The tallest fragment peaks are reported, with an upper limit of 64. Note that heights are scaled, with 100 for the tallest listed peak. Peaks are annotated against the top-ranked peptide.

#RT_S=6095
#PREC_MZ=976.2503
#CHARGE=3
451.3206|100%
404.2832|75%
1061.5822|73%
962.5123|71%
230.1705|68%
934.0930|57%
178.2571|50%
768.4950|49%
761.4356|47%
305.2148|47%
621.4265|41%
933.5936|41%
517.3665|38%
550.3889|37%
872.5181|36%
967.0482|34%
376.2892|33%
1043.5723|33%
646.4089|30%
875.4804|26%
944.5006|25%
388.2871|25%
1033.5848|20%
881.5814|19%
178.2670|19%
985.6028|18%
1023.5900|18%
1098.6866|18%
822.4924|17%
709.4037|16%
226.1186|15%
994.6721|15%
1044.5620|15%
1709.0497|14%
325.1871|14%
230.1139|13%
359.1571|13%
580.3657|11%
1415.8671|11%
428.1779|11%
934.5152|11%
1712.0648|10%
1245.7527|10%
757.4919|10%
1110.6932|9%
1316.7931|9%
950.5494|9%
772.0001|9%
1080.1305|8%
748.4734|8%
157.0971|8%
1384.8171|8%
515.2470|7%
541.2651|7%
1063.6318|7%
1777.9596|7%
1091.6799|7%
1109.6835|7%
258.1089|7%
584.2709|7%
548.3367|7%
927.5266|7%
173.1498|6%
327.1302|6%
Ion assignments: 451.3206: y1, 550.3889: y2, 621.4265: y3, 768.4950: y4, 881.5814: y5, 994.6721: y6, 1109.6835: y7, 933.5936: y11²⁺, 404.2832: b1, 517.3665: b2, 646.4089: b3, 761.4356: b4, 875.4804: b5, 962.5123: b6, 1061.5822: b7, 967.0482: b12²⁺, 1023.5900: b13²⁺, 1080.1305: b14²⁺, 1091.6799: y7-H2O, 944.5006: b6-H2O, 1043.5723: b7-H2O, 1044.5620: b7-NH3, 376.2892: a1, 934.5152: a6, 1033.5848: a7, 226.1186: int PQ, 325.1871: int VPQ, 548.3367: int K[TMTpro]D, 757.4919: int PQVK[TMTpro], 872.5181: int PQVK[TMTpro]D, 985.6028: int PQVK[TMTpro]DI, 305.2148: whole tag, 934.0930: y11²⁺ isotope, 1110.6932: y7 isotope
Likeliest peptide: [TMTpro]-VLEDNSVPQVK[TMTpro]DIIFAVK[TMTpro]
ID confidence: 0.99
Monoisotopic mass: 2925.7361 Da | Share of listed intensity explained: 72% | Backbone bonds with an ion: 14 of 17 | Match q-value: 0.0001 | Protein match: Pyruvate dehydrogenase E1 component subunit beta, mitochondrial (Pdhb, Q9D051) | Location: 337-354 | Taxon: Mus musculus | Precursor neutral mass: 2925.729 Da | Order taken from the database: P8-K11

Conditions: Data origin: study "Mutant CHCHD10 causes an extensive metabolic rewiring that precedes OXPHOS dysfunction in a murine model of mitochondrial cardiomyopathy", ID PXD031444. Taxonomy: Mus musculus. The sample: material: heart. The proteins had been digested by trypsin. Spectra were acquired by HCD fragmentation; the instrument was Orbitrap Fusion Lumos.